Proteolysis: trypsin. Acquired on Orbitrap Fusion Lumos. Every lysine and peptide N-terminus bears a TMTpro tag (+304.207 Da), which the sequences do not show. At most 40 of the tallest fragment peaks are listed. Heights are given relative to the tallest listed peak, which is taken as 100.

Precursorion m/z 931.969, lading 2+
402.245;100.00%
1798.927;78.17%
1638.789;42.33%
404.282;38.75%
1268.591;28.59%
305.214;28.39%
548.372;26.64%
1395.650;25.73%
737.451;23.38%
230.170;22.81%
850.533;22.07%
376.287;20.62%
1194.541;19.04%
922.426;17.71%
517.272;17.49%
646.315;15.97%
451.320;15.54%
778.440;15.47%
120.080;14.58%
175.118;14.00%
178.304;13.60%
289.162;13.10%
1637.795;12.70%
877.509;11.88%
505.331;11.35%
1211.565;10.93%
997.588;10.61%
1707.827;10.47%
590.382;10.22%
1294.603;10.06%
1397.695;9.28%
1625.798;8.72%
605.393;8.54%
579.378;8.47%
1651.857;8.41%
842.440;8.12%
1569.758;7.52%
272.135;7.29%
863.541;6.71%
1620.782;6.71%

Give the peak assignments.
175.12 -> y1, 289.16 -> y3, 402.25 -> y4, 517.27 -> y5, 646.32 -> y6, 922.43 -> y8, 1211.57 -> y10, 404.28 -> b1, 505.33 -> b2, 842.44 -> b4, 272.14 -> y3-NH3, 1194.54 -> y10-NH3, 1294.60 -> y11-CH4SO, 1395.65 -> y12-CH4SO, 778.44 -> b4-CH4SO, 877.51 -> b5-CH4SO, 1397.70 -> b9-CH4SO, 376.29 -> a1, 120.08 -> immonium F, 305.21 -> cleaved tag

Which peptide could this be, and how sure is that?
VTM(ox)W(kyn)VFEEDIGGR
How sure: 90%

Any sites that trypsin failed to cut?
There are none.

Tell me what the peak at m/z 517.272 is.
The m/z 517.272 peak is y5, meaning the last 5 residues (DIGGR), charge 1+.

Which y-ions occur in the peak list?
y1, y3, y4, y5, y6, y8 and y10.